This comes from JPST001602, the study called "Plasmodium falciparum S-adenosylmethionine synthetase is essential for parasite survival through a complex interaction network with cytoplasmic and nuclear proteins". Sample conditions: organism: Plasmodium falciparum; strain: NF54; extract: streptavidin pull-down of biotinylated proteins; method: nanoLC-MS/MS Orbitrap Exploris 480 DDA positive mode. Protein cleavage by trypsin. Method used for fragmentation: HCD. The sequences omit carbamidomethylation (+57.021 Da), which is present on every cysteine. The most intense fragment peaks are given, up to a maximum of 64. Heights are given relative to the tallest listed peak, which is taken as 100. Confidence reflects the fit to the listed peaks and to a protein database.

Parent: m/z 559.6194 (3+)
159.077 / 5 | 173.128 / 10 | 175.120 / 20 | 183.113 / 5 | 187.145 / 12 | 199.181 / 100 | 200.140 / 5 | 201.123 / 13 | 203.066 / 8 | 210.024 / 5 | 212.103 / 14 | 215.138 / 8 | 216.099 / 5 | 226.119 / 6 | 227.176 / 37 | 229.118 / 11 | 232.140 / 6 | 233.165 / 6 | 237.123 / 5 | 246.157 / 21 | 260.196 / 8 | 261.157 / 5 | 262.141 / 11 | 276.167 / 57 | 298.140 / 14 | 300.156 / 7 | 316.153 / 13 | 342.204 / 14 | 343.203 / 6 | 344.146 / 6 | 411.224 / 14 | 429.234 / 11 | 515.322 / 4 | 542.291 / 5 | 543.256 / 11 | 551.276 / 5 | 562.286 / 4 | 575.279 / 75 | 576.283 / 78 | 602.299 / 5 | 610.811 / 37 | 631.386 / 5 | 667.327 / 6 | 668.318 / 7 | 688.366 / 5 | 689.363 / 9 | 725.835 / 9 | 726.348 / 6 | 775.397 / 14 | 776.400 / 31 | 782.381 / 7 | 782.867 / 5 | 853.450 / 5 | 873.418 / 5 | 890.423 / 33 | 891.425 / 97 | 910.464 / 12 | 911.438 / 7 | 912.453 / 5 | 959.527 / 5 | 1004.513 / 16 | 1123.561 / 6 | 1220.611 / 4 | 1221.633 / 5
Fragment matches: 262.141: y(2) +DK | 667.327: y(5) +YEI | 910.464: y(7) +DK | 1123.561: y(9) +NV | 562.286: y(9)++ | 1220.611: y(10) +P | 610.811: y(10)++ | 725.835: y(12)++ +DD | 782.381: y(13)++ +L | 227.176: b(2) +IL | 342.204: b(3) +D | 668.318: b(6) +DPN | 602.299: y(10)-NH3++ | 199.181: a(2) | 344.146: LDD internal
Top candidate: ILDDPNVDKYEIDK, 99%
Mods: none; Molecular formula: C74H117N17O27; Calculated monoisotopic mass: 1675.8305 Da; Precursor mass error: +3.5 ppm; Backbone bonds with an ion: 9 of 13; Measured neutral mass: 1675.836 Da; Order not shown by the fragments: D8-K9, Y10-I12, D13-K14